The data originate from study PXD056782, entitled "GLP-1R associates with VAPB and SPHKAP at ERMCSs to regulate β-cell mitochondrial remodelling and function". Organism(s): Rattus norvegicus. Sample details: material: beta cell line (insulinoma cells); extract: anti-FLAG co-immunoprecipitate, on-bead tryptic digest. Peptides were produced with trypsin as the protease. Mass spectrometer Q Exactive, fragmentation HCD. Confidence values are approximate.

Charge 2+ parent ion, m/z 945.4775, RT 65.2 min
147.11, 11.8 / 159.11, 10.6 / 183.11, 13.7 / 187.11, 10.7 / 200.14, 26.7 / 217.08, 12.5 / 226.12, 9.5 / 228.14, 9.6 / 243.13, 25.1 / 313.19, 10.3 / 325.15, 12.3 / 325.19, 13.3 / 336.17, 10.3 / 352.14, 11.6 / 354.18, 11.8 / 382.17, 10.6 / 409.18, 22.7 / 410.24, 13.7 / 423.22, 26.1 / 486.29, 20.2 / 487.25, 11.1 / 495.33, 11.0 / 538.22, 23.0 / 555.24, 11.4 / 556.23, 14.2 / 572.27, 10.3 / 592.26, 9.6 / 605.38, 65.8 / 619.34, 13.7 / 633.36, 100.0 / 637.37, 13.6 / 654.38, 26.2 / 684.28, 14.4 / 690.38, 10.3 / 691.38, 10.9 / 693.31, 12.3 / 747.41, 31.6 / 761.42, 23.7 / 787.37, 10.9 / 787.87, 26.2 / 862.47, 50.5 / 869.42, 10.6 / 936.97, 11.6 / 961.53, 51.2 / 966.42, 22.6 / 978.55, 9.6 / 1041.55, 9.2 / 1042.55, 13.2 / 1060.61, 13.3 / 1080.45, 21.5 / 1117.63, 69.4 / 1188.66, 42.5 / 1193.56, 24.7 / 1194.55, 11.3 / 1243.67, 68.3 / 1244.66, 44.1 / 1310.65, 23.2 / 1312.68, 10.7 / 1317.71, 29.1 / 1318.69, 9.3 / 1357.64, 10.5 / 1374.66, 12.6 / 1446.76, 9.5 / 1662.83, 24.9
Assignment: QVDTEEAGVVTAATASNVK
Confidence: 99%
Modified residues: none
Calculated mass: 1888.9378 Da
Precursor mass error: +1.4 ppm
Protein's organism: Rattus norvegicus
Order not fixed by the main ion series: Q1-V2, D3-T4, T14-V18
Fragment assignments: y1 = 147.11, a2 = 200.14, b2 = 228.14, b3-H2O = 325.15, y9-NH3 2+ = 423.22, b5-H2O = 555.24, b5-NH3 = 556.23, y6 = 619.34, b6-H2O = 684.28, y7 = 690.38, y8 = 761.42, y9 = 862.47, precursor-NH3 2+ = 936.97, y10 = 961.53, y11 = 1060.61, y12 = 1117.63, y13 = 1188.66, y14 = 1317.71, y15 = 1446.76, y17 = 1662.83